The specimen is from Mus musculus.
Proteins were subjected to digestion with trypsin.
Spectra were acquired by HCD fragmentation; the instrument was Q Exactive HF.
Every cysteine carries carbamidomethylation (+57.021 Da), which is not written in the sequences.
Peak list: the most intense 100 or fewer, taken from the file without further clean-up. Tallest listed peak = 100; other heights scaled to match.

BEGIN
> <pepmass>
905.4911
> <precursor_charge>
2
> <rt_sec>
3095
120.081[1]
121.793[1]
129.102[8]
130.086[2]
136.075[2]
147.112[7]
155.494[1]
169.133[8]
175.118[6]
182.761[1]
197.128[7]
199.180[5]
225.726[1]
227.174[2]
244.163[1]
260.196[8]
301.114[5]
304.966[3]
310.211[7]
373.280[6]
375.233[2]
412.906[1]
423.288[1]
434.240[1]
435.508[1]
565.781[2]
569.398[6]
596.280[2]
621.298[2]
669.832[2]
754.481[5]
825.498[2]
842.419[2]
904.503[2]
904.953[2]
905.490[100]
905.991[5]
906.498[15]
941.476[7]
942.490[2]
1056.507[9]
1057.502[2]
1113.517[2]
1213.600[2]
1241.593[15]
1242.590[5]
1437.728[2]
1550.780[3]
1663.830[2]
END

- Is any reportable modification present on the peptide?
  Yes, the peptide is modified: deamidation on N9.

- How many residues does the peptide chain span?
  16 residues.

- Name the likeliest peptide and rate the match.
    RPLVCSEVN[+0.9840]GQPVLLK: firm

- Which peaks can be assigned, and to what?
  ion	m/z
y1-H2O	129.102
y1-NH3	130.086
y1	147.112
internal-PV-CO	169.133
internal-PV	197.128
internal-LL-CO	199.180
internal-LL	227.174
y2	260.196
internal-N[+0.9840]GQ	301.114
internal-PLV	310.211
y3	373.280
y5	569.398
b11(2+)	621.298
b12(2+)	669.832
y7	754.481
b7	842.419
p(2+)	905.490
p(2+) isotope	905.991
b8	941.476
b9	1056.507
b9 isotope	1057.502
b10	1113.517
a11	1213.600
b11	1241.593
b11 isotope	1242.590
b13	1437.728
b14	1550.780

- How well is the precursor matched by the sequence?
  Against the calculated m/z of 905.4982, the error is -7.8 ppm.

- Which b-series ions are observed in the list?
  b7, b8, b9, b10, b11, b12, b13 and b14.

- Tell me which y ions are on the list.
  y1, y2, y3, y5 and y7.

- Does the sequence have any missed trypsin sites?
  The peptide contains none.